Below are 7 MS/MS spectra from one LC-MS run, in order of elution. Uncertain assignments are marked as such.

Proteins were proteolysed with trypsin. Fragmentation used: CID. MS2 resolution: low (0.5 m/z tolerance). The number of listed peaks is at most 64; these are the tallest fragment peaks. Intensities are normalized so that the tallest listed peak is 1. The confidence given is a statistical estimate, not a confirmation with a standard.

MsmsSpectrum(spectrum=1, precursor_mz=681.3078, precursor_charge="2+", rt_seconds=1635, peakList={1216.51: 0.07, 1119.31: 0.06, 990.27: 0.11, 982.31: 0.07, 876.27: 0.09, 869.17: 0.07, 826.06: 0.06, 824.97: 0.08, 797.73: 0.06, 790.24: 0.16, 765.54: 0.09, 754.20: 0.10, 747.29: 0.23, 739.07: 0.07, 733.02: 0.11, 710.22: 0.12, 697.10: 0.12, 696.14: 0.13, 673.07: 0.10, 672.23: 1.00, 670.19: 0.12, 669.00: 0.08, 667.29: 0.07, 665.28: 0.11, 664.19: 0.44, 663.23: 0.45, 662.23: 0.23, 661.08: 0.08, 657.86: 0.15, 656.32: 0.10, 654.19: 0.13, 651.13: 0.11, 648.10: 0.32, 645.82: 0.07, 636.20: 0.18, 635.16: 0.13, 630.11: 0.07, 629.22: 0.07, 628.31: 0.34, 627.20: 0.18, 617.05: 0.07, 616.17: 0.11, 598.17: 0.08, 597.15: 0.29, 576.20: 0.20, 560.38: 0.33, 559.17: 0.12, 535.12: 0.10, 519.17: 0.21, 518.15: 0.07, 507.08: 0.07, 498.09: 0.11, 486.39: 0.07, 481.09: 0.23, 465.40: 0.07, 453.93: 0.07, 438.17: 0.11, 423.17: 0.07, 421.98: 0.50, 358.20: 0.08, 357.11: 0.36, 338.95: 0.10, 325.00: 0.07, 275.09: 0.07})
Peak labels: 275.09 y2+, 519.17 y4+, 560.38 y9++, 597.15 b5-H2O+, 648.10 y5+, 672.23 precursor-H2O++, 696.14 b6-H2O+, 747.29 y6+, 876.27 y7+, 990.27 y8+, 1119.31 y9+
Suggested sequence: ELENEVEN[+0.9840]EQK
Confidence in the match: likely
Other contenders: ELENEVENEQ[+0.9840]K (long shot)
The fragments leave the site open.
Precursor neutral mass: 1360.601 Da

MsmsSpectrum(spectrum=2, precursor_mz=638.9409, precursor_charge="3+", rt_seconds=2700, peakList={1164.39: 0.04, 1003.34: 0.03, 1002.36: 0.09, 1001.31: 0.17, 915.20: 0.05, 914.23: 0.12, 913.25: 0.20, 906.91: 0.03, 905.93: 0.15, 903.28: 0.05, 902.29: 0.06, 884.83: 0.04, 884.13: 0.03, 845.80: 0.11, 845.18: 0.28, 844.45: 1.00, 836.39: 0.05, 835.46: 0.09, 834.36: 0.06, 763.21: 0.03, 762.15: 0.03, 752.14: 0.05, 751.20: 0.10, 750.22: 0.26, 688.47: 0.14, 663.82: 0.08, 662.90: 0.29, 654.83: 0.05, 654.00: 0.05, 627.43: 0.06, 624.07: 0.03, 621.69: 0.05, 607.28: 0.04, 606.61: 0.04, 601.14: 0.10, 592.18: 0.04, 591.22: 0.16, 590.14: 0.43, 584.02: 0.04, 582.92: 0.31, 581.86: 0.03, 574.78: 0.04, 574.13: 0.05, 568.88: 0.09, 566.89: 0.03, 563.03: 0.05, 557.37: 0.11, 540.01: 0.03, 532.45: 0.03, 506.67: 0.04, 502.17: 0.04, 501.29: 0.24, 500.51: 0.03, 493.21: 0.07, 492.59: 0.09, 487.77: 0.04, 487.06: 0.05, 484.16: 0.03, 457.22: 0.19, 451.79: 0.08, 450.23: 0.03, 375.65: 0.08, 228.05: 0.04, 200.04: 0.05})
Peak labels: 200.04 y2-H2O+, 375.65 y6++, 451.79 b7++, 457.22 y7++, 492.59 b8-NH3++ or b8-H2O++, 493.21 y4+, 501.29 b8++, 506.67 y8++, 582.92 b9++, 590.14 y5+, 591.22 y5+ isotope, 662.90 b10++, 750.22 y6+, 751.20 y6+ isotope, 834.36 y13++, 902.29 b7+, 903.28 b7+ isotope, 913.25 y7+, 914.23 y7+ isotope, 1001.31 b8+, 1002.36 b8+ isotope, 1164.39 b9+
Suggested sequence: FVFHNEQVYC[+57.0215]PDC[+57.0215]AK via the M+1 peak
Confidence in the match: likely
Other contenders: FVFHN[+0.9840]EQVYC[+57.0215]PDC[+57.0215]AK (long shot); FVFHNEQ[+0.9840]VYC[+57.0215]PDC[+57.0215]AK (long shot)
Precursor neutral mass: 1913.801 Da (M+1 peak)

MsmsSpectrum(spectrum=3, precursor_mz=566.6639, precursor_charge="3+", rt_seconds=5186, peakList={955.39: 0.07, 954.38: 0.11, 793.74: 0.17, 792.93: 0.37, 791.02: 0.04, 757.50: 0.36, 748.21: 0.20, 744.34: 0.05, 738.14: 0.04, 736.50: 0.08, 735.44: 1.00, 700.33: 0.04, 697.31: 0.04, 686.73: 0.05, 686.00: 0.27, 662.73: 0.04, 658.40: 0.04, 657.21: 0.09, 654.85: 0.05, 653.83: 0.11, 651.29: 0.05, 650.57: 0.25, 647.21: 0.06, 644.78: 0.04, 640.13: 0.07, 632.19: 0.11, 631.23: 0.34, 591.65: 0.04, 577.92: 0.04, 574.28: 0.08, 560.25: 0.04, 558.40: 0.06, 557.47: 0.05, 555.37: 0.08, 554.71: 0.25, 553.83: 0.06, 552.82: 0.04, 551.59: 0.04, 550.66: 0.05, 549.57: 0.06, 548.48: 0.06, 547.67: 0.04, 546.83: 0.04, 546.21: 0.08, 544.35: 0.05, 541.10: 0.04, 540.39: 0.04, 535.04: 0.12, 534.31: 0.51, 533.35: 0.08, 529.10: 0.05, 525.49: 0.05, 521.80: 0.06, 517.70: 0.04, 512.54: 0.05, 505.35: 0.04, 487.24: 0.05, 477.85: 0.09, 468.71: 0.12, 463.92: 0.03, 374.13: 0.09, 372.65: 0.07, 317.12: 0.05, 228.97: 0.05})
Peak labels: 317.12 y3+, 372.65 y8++, 374.13 y4+, 468.71 b9-H2O++, 477.85 b9++, 487.24 y5+, 534.31 b10++, 574.28 y6+, 577.92 y12++, 631.23 y7+, 632.19 y7+ isotope, 653.83 b13-H2O++, 657.21 b6+, 658.40 b6+ isotope, 662.73 b13++, 744.34 y8+, 748.21 b15++ or y15-H2O++, 757.50 y15++, 954.38 b9+, 955.39 b9+ isotope
Suggested sequence: AITQ[+0.9840]ELPSLLGSIGLGK
Confidence in the match: very likely
Other contenders: -
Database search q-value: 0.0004
Precursor neutral mass: 1696.970 Da

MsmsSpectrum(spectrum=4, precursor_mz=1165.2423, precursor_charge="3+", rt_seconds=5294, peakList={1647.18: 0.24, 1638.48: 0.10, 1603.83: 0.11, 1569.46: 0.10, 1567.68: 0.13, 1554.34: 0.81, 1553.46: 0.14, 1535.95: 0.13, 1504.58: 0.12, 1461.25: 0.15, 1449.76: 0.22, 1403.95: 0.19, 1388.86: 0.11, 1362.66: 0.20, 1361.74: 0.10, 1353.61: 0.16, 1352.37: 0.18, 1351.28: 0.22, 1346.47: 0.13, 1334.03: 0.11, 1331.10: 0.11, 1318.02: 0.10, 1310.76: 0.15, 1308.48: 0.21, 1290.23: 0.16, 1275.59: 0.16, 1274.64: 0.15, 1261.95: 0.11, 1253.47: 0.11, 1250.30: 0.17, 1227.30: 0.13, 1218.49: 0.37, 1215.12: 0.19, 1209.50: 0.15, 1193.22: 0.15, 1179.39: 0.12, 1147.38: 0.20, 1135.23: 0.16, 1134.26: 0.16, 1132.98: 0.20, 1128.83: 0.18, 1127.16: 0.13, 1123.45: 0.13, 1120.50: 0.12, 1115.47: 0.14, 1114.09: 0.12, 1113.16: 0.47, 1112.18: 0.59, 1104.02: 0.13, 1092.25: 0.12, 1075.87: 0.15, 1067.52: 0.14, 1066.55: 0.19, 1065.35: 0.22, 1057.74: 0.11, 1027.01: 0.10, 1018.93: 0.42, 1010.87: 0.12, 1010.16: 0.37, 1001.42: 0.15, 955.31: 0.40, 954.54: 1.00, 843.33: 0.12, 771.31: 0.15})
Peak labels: no ion series assigned
Suggested sequence: not identified
Precursor neutral mass: 3492.705 Da

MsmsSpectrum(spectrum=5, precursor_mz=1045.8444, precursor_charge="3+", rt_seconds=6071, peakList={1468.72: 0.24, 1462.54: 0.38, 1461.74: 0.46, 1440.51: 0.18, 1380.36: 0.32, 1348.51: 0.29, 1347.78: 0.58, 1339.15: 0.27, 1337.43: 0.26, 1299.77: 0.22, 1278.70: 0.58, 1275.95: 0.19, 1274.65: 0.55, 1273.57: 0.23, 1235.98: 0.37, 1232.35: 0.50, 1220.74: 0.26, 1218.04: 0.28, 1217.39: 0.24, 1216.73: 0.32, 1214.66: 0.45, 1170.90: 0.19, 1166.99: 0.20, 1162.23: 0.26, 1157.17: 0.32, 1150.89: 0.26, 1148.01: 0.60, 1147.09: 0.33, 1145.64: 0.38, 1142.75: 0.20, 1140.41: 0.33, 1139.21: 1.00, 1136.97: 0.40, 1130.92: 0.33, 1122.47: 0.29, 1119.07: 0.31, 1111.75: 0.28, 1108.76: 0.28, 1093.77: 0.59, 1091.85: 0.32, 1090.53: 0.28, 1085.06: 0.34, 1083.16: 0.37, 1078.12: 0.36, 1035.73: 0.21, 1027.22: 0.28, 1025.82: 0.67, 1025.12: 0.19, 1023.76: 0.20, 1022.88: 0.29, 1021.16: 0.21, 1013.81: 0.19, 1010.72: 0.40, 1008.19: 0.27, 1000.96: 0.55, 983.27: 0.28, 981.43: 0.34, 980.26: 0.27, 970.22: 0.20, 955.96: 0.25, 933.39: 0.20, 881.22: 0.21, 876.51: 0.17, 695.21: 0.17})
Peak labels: 1078.12 b19++, 1090.53 b10+, 1093.77 y10+, 1108.76 y20++, 1142.75 b20++, 1162.23 b21-H2O++, 1216.73 y22++, 1220.74 b22++, 1347.78 y24++, 1461.74 y26++
Suggested sequence: VIDIFDTDGNGEVDFKEFIEGVSQFSVK via the M+1 peak
Confidence in the match: very likely
Other contenders: -
Precursor neutral mass: 3134.511 Da (M+1 peak)

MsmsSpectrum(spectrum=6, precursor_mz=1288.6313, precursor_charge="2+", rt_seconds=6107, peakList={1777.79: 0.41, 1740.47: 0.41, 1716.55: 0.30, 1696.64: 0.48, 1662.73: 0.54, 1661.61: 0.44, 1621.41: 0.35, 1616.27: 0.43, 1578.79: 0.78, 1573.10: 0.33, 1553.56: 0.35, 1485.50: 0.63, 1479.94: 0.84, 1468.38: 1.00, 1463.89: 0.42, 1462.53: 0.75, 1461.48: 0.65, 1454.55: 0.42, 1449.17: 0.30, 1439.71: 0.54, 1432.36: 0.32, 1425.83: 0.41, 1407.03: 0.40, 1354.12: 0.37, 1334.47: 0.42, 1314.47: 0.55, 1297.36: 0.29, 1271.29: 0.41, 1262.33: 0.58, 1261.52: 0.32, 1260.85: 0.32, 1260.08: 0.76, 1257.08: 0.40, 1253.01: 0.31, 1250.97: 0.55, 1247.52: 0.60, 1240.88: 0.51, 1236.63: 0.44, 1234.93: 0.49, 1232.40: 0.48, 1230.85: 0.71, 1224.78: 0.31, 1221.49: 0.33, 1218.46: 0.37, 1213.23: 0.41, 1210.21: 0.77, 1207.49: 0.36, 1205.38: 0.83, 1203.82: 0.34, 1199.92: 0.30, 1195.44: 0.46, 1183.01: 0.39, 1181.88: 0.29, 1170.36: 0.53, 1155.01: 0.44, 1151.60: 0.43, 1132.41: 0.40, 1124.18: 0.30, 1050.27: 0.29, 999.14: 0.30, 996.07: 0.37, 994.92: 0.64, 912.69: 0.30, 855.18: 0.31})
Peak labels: 999.14 y8+, 1261.52 b12+, 1297.36 y11-NH3+, 1314.47 y11+, 1461.48 y12+, 1661.61 y14+, 1662.73 y14+ isotope
Suggested sequence: KVNAEGTVDTVFSEVC[+57.0215]TYLDSLK via the M+1 peak
Confidence in the match: long shot
Other contenders: -
Precursor neutral mass: 2575.248 Da (M+1 peak)

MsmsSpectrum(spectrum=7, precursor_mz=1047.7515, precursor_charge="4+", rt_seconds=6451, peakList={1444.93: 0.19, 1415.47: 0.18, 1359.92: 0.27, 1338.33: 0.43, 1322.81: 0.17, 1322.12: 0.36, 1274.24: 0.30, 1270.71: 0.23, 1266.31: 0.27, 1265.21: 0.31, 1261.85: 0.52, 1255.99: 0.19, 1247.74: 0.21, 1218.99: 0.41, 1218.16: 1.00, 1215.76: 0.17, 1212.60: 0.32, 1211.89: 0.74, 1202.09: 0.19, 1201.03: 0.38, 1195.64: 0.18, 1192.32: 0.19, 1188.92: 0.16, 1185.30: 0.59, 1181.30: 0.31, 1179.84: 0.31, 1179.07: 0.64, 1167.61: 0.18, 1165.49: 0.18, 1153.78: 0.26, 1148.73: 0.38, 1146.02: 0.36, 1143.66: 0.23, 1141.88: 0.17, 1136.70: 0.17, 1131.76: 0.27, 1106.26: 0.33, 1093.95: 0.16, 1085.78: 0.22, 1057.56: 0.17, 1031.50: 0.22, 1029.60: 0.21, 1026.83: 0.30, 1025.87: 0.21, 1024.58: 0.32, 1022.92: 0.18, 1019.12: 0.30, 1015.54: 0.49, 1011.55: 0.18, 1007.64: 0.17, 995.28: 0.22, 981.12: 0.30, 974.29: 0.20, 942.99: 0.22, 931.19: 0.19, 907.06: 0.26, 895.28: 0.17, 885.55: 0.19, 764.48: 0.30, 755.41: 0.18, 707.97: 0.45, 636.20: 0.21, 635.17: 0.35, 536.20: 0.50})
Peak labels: 536.20 y4+, 635.17 y5+, 707.97 b13++, 764.48 b14++, 885.55 b16++, 895.28 y7+, 1024.58 y8+, 1153.78 y30+++ or y9+, 1179.07 b21++, 1270.71 b24-H2O++, 1274.24 y22++, 1415.47 y11+
Suggested sequence: MLGQTPTKEELDAIIEEVDEDGSGTIDFEEFLVMMVR via the M+1 peak
Confidence in the match: very likely
Other contenders: -
Precursor neutral mass: 4186.977 Da (M+1 peak)